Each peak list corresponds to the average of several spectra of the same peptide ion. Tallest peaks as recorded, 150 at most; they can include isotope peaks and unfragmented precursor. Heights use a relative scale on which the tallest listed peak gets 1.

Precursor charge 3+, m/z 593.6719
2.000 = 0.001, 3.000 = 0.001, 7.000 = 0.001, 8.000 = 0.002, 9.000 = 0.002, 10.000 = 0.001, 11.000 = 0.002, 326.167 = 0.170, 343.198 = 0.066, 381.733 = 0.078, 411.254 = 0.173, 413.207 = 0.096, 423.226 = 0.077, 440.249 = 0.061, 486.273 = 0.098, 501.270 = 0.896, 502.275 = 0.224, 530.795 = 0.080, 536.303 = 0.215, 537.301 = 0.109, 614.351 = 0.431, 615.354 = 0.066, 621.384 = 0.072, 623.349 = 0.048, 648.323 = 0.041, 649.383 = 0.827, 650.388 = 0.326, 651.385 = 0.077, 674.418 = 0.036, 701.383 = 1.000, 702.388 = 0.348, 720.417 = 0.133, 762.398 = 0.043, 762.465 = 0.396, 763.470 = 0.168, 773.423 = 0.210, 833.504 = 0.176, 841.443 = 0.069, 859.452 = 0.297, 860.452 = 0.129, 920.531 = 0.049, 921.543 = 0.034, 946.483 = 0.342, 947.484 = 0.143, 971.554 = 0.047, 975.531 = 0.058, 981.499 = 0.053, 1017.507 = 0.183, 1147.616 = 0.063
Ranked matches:
1) PLDIPLLASSASLASPAR: firm
PTMs: none
Formula: C79H135N21O25
Calculated monoisotopic mass: 1777.9938 Da
Order taken from the database: P1-D3, I4-P5, S10-A11, A14-R18
Marked peaks: 701.383 y_7 | 501.270 y_5 | 649.383 b_6 | 614.351 y_6 | 762.465 b_7 | 702.388 y_7 isotope | 946.483 y_10 | 650.388 b_6 isotope | 859.452 y_9 | 502.275 y_5 isotope | 536.303 b_5 | 833.504 b_8 | 326.167 b_3 | 763.470 b_7 isotope | 947.484 y_10 isotope | 860.452 y_9 isotope | 537.301 b_5 isotope | 413.207 y_4-17 | 651.385 b_6 2nd isotope | 621.384 a_6 | 841.443 y_9-18 | 615.354 y_6 isotope | 343.198 int ASLA | 1147.616 b_12-18 | 920.531 b_9 | 921.543 b_9 isotope

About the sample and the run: The sample is from Zea mays. The spectra were recorded with CID fragmentation.